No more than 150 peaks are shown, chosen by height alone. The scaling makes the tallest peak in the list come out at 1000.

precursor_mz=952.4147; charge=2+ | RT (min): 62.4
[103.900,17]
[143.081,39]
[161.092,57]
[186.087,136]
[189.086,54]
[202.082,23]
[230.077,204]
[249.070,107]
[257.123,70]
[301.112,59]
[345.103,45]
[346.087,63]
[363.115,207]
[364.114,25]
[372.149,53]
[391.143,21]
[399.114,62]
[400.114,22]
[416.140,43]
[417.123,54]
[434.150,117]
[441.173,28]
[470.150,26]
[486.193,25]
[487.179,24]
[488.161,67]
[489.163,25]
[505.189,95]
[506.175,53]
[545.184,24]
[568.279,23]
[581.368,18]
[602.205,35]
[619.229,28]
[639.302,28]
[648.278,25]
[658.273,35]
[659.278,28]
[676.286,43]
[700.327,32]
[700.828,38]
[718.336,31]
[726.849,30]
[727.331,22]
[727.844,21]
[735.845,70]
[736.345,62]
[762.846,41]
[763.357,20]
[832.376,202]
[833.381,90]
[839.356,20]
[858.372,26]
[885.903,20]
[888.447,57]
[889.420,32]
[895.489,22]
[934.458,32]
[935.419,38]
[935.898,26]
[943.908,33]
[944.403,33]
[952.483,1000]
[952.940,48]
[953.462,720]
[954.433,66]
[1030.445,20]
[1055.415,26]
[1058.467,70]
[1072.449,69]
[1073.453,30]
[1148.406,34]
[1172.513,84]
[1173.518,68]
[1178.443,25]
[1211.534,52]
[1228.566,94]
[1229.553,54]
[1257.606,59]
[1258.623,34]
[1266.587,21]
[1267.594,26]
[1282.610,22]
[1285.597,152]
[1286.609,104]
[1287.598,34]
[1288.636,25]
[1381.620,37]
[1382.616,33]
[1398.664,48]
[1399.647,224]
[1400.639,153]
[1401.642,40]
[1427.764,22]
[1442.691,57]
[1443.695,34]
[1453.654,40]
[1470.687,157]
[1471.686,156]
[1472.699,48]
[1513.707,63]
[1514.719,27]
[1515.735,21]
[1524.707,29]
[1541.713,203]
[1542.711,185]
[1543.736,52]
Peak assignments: y(2) +DD = 249.070 | y(3) +N = 363.115 | y(4) +A = 434.150 | y(5) +A = 505.189 | y(6) +N = 619.229 | y(10) = 1072.449 | y(11) +R = 1228.566 | y(13) +GI = 1398.664 | y(14) +D = 1513.707 | b(4) = 391.143 | b(5) +D = 506.175 | b(7) +GI = 676.286 | b(8) +R = 832.376 | b(10) +PE = 1058.467 | b(11) +N = 1172.513 | b(12) +L = 1285.597 | b(13) +N = 1399.647 | b(13)^2+ = 700.327 | b(14) +A = 1470.687 | b(14)^2+ = 735.845 | b(15) +A = 1541.713 | b(17)^2+ +ND = 885.903 | y(3)-H2O = 345.103 | y(3)-NH3 = 346.087 | y(4)-H2O = 416.140 | y(4)-NH3 = 417.123 | y(5)-H2O = 487.179 | y(6)-NH3 = 602.205 | y(10)-NH3 = 1055.415 | y(11)-NH3 = 1211.534 | b(5)-H2O = 488.161 | b(6)-H2O = 545.184 | b(7)-H2O = 658.273 | b(12)-H2O = 1267.594 | b(13)-H2O = 1381.620 | b(14)-NH3 = 1453.654 | b(14)-H2O^2+ = 726.849 | b(14)-NH3^2+ = 727.331 | b(15)-NH3 = 1524.707 | b(15)-NH3^2+ = 762.846 | a(12) = 1257.606 | a(14) = 1442.691 | precursor-NH3^2+ = 943.908 | internal AA = 143.081 | internal ST-CO = 161.092 | internal NA = 186.087 | internal ST = 189.086 | internal ND-CO = 202.082 | internal ND = 230.077 | internal NAA = 257.123 | internal AND = 301.112 | internal AAND = 372.149 | b(5)-H2O isotope = 489.163 | b(7)-H2O isotope = 659.278 | b(13)^2+ isotope = 700.828 | b(14)^2+ isotope = 736.345 | b(8) isotope = 833.381 | precursor-NH3^2+ isotope = 944.403 | y(10) isotope = 1073.453 | b(11) isotope = 1173.518 | b(12) isotope = 1286.609 | b(13)-H2O isotope = 1382.616 | b(13) isotope = 1400.639 | b(13) 2nd isotope = 1401.642 | a(14) isotope = 1443.695 | b(14) isotope = 1471.686 | b(14) 2nd isotope = 1472.699 | y(14) isotope = 1514.719 | y(14) 2nd isotope = 1515.735 | b(15) isotope = 1542.711
Plausible peptides:
1. SSTDDGIRPENLNAANDD | 0.55
2. TSSDDGIRPENLNAANDD | 0.35
More than one sequence is compatible with the scan.
Observed mass: 1902.815 Da

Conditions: Protease used: trypsin. Instrument used: Orbitrap Exploris 480. Fragmentation used: HCD.